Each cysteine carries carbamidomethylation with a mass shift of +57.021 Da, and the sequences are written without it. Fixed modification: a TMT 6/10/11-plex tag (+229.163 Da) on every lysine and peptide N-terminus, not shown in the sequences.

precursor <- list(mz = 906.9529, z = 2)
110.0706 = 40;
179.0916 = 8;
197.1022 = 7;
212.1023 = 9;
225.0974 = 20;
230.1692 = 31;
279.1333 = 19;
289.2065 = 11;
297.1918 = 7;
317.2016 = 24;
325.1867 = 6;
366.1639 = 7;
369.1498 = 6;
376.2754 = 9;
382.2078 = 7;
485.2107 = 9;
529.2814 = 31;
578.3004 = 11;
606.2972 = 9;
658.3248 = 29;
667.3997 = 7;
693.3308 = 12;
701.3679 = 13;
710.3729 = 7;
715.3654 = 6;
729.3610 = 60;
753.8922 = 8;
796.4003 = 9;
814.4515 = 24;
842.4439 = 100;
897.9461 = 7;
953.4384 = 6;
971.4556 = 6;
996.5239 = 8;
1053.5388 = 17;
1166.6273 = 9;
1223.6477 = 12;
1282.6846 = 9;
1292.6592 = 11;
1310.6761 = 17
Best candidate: SPDEALPGGLGSHSPY (very high)
Formula: C77[13C]4H122N19[15N]O27
Theoretical neutral mass: 1811.8893 Da
Precursor error: +1.1 ppm
Bond coverage: 12 of 15
Source protein: Protein PRRC2B (Prrc2b, Q7TPM1)
Residues: 793-808
Species: Mus musculus
Specificity: one end was not made by the enzyme
Stretches of unproven order: P2-D3, P7-G8, P15-Y16
Ion assignments: y2 at 279.1333, y3 at 366.1639, y10 at 971.4556, b1 at 317.2016, b3 at 529.2814, b4 at 658.3248, b5 at 729.3610, b6 at 842.4439, b8 at 996.5239, b9 at 1053.5388, b10 at 1166.6273, b11 at 1223.6477, b12 at 1310.6761, y4-H2O at 485.2107, y10-H2O at 953.4384, b12-H2O at 1292.6592, b13-H2O 2+ at 715.3654, a1 at 289.2065, a5 at 701.3679, a6 at 814.4515, a12 at 1282.6846, precursor-H2O 2+ at 897.9461, int(SH-CO) at 197.1022, int(PGG) at 212.1023, int(SH) at 225.0974, int(LPGG) at 325.1867, int(GSHS) at 369.1498, int(PGGLG) at 382.2078, immonium H at 110.0706, tag ion at 230.1692

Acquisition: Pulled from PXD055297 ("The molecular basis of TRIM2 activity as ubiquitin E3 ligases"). The study covers Homo sapiens and Mus musculus. Experimental condition: method: TMT isobaric labelling, high pH reversed-phase fractionation, nanoLC-MS/MS DDA; fraction: fraction 7. Digestion protease: trypsin. Fragmentation mode: HCD.